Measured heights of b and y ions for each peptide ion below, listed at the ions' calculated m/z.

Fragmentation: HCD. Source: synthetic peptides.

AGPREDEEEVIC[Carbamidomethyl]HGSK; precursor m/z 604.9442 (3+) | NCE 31
129.0659[34] b2
147.1128[143] y1
226.1186[173] b3
291.1663[97] y3
294.6316[27] y5²⁺
351.1736[153] y6²⁺
400.7078[51] y7²⁺
428.2252[180] y4
442.6909[128] b8²⁺
507.2122[170] b9²⁺
588.2559[477] y5
626.2892[161] b6
701.3399[999] y6
755.3318[285] b7
800.4083[279] y7
842.8834[48] y14²⁺
884.3745[297] b8
929.4509[128] y8
1013.4171[521] b9
1112.4855[190] b10

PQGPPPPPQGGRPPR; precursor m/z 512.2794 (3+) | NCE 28
175.1190[14] y1
226.1186[316] b2
283.1401[113] b3
369.2245[16] y3
380.1928[21] b4
432.7436[7] y8²⁺
477.2456[20] b5
481.2700[45] y9²⁺
529.7963[185] y10²⁺
578.3227[266] y11²⁺
626.8491[249] y12²⁺
655.3598[999] y13²⁺
719.3891[49] y14²⁺
864.4799[4] y8
961.5327[7] y9
1058.5853[15] y10
1155.6382[5] y11

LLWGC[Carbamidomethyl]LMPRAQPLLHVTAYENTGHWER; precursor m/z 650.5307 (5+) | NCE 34
175.1190[602] y1
227.1754[999] b2
304.1616[190] y2
314.1535[265] y4²⁺
342.6642[100] y5²⁺
393.1881[87] y6²⁺
450.2096[200] y7²⁺
490.2408[634] y3
514.7308[97] y8²⁺
533.9148[348] y13³⁺
596.2625[248] y9²⁺
627.2997[435] y4
629.3479[76] b16³⁺
631.7811[170] y10²⁺
682.3049[400] y11²⁺
684.3212[653] y5
712.3705[98] b12²⁺
731.8391[245] y12²⁺
785.3689[274] y6
792.4050[352] y20³⁺
800.3686[447] y13²⁺
836.0851[171] y21³⁺
899.4119[486] y7
946.1305[370] y24³⁺
1028.4545[267] y8
1191.5178[299] y9
1262.5549[269] y10
1363.6025[626] y11
1423.7338[103] b12
1462.6710[161] y12

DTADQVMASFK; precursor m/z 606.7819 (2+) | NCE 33
147.1128[354] y1
217.0819[536] b2
288.1190[102] b3
294.1812[286] y2
381.2133[554] y3
403.1460[153] b4
452.2504[554] y4
531.2045[65] b5
583.2908[999] y5
630.2729[60] b6
682.3593[659] y6
761.3134[29] b7
810.4178[411] y7
925.4448[753] y8
996.4819[726] y9